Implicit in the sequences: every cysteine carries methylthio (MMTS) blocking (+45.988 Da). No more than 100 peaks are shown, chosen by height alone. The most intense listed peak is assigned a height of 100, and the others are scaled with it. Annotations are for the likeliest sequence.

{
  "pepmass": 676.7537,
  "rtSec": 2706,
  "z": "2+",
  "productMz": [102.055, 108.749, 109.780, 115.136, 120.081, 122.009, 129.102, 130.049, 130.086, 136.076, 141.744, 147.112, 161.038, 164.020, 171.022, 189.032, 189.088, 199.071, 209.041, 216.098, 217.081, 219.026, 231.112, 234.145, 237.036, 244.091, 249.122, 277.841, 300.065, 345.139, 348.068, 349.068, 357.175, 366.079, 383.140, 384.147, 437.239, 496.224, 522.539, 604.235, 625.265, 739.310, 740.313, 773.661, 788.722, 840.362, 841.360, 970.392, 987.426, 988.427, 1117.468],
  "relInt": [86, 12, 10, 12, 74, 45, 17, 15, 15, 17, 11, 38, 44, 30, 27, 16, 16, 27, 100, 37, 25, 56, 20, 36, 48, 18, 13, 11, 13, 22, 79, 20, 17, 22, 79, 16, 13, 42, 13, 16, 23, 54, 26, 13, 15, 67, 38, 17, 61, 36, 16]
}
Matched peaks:
147.11 → y1 +K
234.15 → y2 +S
383.14 → y3 +C
496.22 → y4 +I
625.27 → y5 +E
739.31 → y6 +N
840.36 → y7 +T
987.43 → y8 +F
237.04 → b2 +CS
366.08 → b3 +E
129.10 → y1-H2O
130.09 → y1-NH3
970.39 → y8-NH3
219.03 → b2-H2O
348.07 → b3-H2O
122.01 → a1
209.04 → a2
189.09 → SE-CO internal
199.07 → SE-H2O internal
216.10 → TN internal
217.08 → SE internal
231.11 → FT-H2O internal
244.09 → NE internal
249.12 → FT internal
345.14 → TNE internal
357.18 → NEI internal
102.06 → imm(E)
120.08 → imm(F)
349.07 → b3-H2O M+1
384.15 → y3 M+1
740.31 → y6 M+1
841.36 → y7 M+1
988.43 → y8 M+1
Peptide call: CSEFTNEICSK
Est. probability: 99%
Modified residues: only the fixed ones
Chemical formula: C53H85N13O20S4
Calculated monoisotopic mass: 1351.4917 Da
Precursor mass error: +0.9 ppm
Bond coverage: 9 of 10
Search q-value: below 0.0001
From protein: Isocitrate dehydrogenase [NAD] subunit, mitochondrial (LOC103515694, A0A1S3DCF1)
Organism: Diaphorina citri
Precursor neutral mass: 1351.493 Da
Order not shown by the fragments: C1-S2

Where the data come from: Sample source (organism): Diaphorina citri. Peptides were generated by digestion with trypsin. The measurements were made on Q Exactive.